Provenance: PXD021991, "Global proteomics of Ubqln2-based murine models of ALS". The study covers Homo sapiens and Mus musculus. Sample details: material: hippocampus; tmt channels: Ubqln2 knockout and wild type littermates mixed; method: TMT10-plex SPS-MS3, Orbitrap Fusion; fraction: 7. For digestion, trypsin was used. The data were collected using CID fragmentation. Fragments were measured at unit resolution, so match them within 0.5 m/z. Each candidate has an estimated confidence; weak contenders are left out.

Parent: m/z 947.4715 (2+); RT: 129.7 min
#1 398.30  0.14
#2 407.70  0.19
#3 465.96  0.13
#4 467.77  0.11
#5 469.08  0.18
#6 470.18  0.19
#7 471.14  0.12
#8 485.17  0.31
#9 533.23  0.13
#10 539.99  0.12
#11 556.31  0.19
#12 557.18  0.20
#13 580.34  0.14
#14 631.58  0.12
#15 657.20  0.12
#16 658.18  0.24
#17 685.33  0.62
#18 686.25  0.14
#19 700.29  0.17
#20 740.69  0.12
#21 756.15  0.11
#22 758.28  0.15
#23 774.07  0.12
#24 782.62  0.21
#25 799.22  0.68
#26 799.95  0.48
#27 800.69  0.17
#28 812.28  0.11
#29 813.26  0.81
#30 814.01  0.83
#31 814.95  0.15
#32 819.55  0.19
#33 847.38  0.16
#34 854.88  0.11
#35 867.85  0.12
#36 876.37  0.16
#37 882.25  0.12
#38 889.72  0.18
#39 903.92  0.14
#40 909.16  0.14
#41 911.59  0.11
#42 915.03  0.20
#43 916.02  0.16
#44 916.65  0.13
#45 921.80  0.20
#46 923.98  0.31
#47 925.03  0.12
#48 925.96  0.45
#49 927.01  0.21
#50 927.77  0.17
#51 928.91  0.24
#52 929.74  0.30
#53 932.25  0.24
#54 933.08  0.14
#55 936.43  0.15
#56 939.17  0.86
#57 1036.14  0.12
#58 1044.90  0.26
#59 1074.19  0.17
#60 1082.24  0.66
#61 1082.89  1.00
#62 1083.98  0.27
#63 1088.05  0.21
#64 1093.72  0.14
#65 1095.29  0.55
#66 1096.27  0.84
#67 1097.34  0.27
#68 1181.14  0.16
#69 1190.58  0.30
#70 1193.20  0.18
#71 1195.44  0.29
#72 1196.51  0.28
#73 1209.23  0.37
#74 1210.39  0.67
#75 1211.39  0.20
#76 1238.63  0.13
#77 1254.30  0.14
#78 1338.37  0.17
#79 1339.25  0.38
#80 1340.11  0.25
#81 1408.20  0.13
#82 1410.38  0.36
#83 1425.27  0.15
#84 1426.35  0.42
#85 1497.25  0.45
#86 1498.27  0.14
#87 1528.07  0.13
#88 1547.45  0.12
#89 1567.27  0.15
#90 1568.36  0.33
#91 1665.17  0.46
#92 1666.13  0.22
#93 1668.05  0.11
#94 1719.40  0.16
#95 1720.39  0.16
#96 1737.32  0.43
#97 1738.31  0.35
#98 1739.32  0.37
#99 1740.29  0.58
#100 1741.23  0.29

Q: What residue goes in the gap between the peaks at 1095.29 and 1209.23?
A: The separation is 113.94, consistent with asparagine (N) at residue mass 114.04.

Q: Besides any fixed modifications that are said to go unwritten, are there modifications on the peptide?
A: Yes. Mods: a TMT 6/10/11-plex tag on the N-terminus.

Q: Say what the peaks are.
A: y3 +YMR = 469.08 | y6 +LTE = 812.28 | y8 +PW = 1095.29 | y9 +N = 1209.23 | y10 +E = 1338.37 | b3 +[+229.1629]-PAS = 485.17 | b4 +A = 556.31 | b5 +E = 685.33 | b6 +N = 799.22 | b8 +PW = 1082.24 | b9 +L = 1195.44 | a5 = 657.20 | precursor-NH3++ = 939.17 | b5 13C = 686.25

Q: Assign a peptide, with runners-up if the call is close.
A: [+229.1629]-PASAENPWLTEYMR - 99%

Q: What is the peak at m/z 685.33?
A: The ion b5 gives the peak at m/z 685.33; it corresponds to the first 5 residues (PASAE), charge 1+.

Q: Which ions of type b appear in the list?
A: b3, b4, b5, b6, b8 and b9.

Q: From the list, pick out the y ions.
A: y3, y6, y8, y9 and y10.